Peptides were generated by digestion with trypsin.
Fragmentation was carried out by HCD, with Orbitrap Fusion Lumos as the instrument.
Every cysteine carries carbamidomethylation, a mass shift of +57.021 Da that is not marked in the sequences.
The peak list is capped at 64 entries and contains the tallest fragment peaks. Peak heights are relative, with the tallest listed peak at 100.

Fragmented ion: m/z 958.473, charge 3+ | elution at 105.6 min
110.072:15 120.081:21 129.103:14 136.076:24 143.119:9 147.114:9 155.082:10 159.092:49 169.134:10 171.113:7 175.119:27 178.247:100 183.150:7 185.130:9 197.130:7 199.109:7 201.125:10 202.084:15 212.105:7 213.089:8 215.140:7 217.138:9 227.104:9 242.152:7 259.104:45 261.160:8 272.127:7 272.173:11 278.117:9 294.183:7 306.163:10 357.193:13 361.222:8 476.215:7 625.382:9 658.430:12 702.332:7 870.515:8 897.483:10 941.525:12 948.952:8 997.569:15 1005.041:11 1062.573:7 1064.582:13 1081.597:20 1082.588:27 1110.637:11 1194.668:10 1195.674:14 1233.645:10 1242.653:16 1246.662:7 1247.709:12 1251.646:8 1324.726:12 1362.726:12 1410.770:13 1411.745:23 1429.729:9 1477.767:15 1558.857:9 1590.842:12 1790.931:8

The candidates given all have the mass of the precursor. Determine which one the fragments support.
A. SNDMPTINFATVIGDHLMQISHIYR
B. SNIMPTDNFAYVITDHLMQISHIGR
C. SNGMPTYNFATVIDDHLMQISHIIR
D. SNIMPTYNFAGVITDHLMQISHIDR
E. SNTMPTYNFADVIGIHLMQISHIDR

Option: C; peptide: SNGMPTYNFATVIDDHLMQISHIIR. Totals of matched b and y ions: 2 for A, 2 for B, 13 for C, 2 for D and 3 for E.

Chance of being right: 0.99
Annotation:
imm H	110.072
imm F	120.081
imm Y	136.076
y_1	175.119
b_2	202.084
b_3	259.104
y_4-NH3++	261.160
y_6-NH3++	361.222
PTYN internal	476.215
y_5	625.382
y_8	997.569
y_17++	1005.041
y_9	1110.637
y_21-H2O++	1233.645
y_21++	1242.653
y_10	1247.709
y_11	1362.726
y_12	1477.767
y_13	1590.842
y_15	1790.931